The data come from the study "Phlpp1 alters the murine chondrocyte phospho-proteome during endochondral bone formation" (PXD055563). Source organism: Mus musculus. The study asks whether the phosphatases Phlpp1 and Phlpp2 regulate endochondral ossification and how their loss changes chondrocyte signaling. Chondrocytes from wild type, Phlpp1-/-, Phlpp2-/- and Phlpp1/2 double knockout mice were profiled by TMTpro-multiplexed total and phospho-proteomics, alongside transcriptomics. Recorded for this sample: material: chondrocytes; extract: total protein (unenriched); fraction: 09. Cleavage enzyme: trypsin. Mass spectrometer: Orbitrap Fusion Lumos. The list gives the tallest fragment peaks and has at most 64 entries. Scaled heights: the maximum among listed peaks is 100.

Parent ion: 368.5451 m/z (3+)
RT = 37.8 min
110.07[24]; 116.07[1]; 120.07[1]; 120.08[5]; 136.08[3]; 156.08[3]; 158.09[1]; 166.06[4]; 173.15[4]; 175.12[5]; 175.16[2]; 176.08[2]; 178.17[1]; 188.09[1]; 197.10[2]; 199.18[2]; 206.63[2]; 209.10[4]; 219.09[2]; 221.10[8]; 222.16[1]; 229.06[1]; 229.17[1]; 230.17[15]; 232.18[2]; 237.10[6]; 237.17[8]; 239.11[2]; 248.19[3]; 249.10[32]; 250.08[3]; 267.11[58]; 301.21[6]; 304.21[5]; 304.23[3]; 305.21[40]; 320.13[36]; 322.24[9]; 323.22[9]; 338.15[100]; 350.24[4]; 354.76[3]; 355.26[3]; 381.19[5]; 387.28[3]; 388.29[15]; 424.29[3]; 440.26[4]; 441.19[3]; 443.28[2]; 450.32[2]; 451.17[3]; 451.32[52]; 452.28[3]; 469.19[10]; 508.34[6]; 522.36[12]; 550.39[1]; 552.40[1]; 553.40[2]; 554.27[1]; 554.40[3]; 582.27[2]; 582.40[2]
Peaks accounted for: 451.32: y1, 522.36: y2, 267.11: b2, 338.15: b3, 469.19: b4, 582.27: b5, 249.10: b2-18, 320.13: b3-18, 451.17: b4-18, 239.11: a2, 441.19: a4, 554.27: a5, 209.10: internal HA, 110.07: imm H, 305.21: tag ion
Peptide call: EHAMLAK(tmtpro)
Estimated confidence: 95%
Modifications: a TMTpro tag on K7
Formula: C42[13C]7H83N11[15N]2O13S
Calculated monoisotopic mass: 1102.6130 Da
Matched intensity: 67%
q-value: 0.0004